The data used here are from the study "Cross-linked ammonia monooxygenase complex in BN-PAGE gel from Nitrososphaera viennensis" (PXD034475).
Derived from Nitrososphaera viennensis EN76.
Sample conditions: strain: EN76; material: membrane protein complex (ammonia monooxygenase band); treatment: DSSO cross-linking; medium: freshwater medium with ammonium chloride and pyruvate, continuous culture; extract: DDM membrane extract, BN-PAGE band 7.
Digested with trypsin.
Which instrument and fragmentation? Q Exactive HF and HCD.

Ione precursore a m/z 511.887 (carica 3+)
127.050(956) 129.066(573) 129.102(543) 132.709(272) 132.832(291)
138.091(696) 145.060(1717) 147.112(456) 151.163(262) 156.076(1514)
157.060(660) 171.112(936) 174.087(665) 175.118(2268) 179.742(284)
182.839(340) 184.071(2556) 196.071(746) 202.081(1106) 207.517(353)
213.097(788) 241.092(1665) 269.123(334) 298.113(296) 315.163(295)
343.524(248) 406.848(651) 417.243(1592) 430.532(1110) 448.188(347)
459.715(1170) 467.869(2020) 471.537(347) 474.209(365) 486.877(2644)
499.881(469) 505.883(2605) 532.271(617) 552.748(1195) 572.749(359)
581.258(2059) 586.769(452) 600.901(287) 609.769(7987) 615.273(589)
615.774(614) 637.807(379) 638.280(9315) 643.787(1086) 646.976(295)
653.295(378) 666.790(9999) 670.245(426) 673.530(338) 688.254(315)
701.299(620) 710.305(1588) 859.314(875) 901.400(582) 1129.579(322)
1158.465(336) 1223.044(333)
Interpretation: GGSGGGGGES(fo)RDDIER
Match confidence: 0.85
Formula: C57H92N22O28
Calculated monoisotopic mass: 1532.6451 Da
Matched intensity: 67%
From protein: Putative ammonia monooxygenase-associated protein (amoX, A0A060HKG4)
Protein positions: 14-29
Order not shown by the fragments: G8-E9, S10-D12, I14-E15
Labelled peaks: 175.118 [y1]; 417.243 [y3]; 532.271 [y4]; 459.715 [y7 2+]; 552.748 [y9 2+]; 581.258 [y10 2+]; 609.769 [y11 2+]; 638.280 [y12 2+]; 666.790 [y13 2+]; 710.305 [y14 2+]; 202.081 [b3]; 901.400 [y7-NH3]; 572.749 [y10-NH3 2+]; 701.299 [y14-H2O 2+]; 184.071 [b3-H2O]; 241.092 [b4-H2O]; 298.113 [b5-H2O]; 174.087 [a3]; 505.883 [precursor-H2O 3+]; 127.050 [int. GS-H2O]; 145.060 [int. GS]